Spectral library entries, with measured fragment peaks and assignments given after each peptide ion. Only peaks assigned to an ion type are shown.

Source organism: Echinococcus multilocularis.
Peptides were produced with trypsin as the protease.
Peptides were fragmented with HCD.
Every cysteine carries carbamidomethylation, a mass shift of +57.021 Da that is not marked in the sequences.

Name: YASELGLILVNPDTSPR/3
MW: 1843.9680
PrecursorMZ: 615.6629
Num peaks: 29
136.0759 100 immonium Y
171.1131 9 int. LG
175.1193 23 y1+
185.0928 9 int. SP
185.1653 16 int. LV-CO
207.1129 31 a2+
212.1031 12 int. NP
213.1608 8 int. LV
214.1188 8 int. VN
217.0813 9 int. SE
235.1085 17 b2+
255.1463 21 y2-NH3+
272.1723 13 y2+
284.1982 12 int. LGL
327.6628 11 y6-H2O++
336.6692 23 y6++
387.1894 9 int. SELG
460.2519 79 y4+
575.2773 27 y5+
621.2856 10 b6+
672.3298 89 y6+
716.3589 15 b7-H2O+
734.3726 18 b7+
753.4121 24 y14-H2O++
786.3745 67 y7+
829.4414 9 b8-H2O+
847.4534 21 b8+
885.4371 27 y8+
998.5205 19 y9+
Conf.: almost certain, 99%

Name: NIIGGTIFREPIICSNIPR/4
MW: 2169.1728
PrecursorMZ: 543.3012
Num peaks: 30
171.1125 7 int. IG
175.1190 13 y1+
197.1288 4 int. TI-H2O
199.1806 13 int. II-CO
200.1395 100 a2+
202.0832 5 int. SN
215.1398 3 int. TI
216.0984 4 int. GGT
227.1758 8 int. II
228.1343 43 b2+
248.0706 4 int. CS
255.1451 17 y2-NH3+
272.1717 26 y2+
329.1841 4 int. IGGT
341.2193 8 b3+
344.1045 3 int. CSN-H2O
362.1122 5 int. CSN
373.6850 3 y6++
385.2545 8 y3+
482.2708 4 y4-NH3+
499.2978 14 y4+
530.2753 4 int. FREP
586.3312 41 y5+
729.3370 4 y6-NH3+
746.3602 36 y6+
751.3986 5 y12++
859.4505 16 y7+
915.4926 9 y16++
1069.5833 4 y9+
1101.6151 3 b10+
Conf.: almost certain, 99%

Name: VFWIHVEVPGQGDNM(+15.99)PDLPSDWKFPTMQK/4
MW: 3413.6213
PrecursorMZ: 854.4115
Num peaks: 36
237.1341 16 int. HV
247.1444 16 b2+
257.1616 10 y2-H2O+
258.1440 20 y2-NH3+
262.0862 11 int. NM(+15.99)
275.1705 14 y2+
283.1403 34 int. PGQ
300.1184 19 int. PSD
326.1715 24 int. EVP
348.1661 14 int. HVE-H2O
366.1775 20 int. HVE
406.2126 16 y3+
433.2231 26 b3+
434.1331 10 int. GDNM(+15.99)
455.1895 29 int. PGQGD
458.2071 14 int. PTMQ
465.2462 27 int. HVEV
533.2812 12 y8++
569.2296 15 int. PGQGDN
604.3124 85 y5+
614.2911 14 int. PSDWK
625.2783 13 int. PDLPSD
682.8383 34 y11++
733.3743 10 y6-H2O+
739.3772 28 y12++
751.3812 62 y6+
761.3572 11 int. PSDWKF
782.4357 46 b6+
845.4191 52 y14++
879.4741 22 y7+
911.4785 100 b7+
982.5528 12 a8+
1010.5458 93 b8+
1065.5548 26 y8+
1267.6154 10 y10+
1364.6656 57 y11+
Conf.: almost certain, 98%

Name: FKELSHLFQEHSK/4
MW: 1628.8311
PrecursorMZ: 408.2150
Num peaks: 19
120.0810 100 immonium F
129.1024 59 y1-H2O+
130.0861 5 y1-NH3+
147.1127 6 y1+
216.1358 3 y2-H2O+
234.1449 9 y2+
338.1820 5 int. LSH
353.1927 3 y3-H2O+
371.2036 6 y3+
388.1879 4 y6++
500.2469 6 y4+
513.2597 3 y8++
548.2717 3 y9-NH3++
610.2916 3 y5-H2O+
611.2786 6 y5-NH3+
628.3027 6 y5+
742.3640 3 b12++
775.3738 10 y6+
888.4527 5 y7+
Conf.: almost certain, 99%

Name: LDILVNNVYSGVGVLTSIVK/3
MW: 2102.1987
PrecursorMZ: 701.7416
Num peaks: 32
147.1132 34 y1+
157.0964 9 int. GV
185.1652 19 int. LV-CO
186.1240 9 int. VN-CO
199.1806 36 int. IL-CO
201.1235 23 a2+
213.1603 14 int. LV
214.1189 15 int. VN
215.1393 13 y4-NH3++
227.1762 28 int. IL
229.0931 26 int. NN
229.1187 37 b2+
246.1816 20 y2+
284.1607 12 int. LTS-H2O
302.1711 8 int. LTS
328.1600 32 int. VNN
342.2026 55 b3+
359.2670 9 y3+
427.2340 8 int. VNNV
446.2951 27 y4+
455.2864 20 b4+
547.3459 41 y5+
660.4313 57 y6+
759.5032 23 y7+
765.4120 17 b7-NH3+
782.4402 24 b7+
816.5198 100 y8+
864.4785 13 b8-NH3+
881.5103 20 b8+
972.6170 20 y10+
1059.6429 42 y11+
1222.7078 32 y12+
Conf.: almost certain, 99%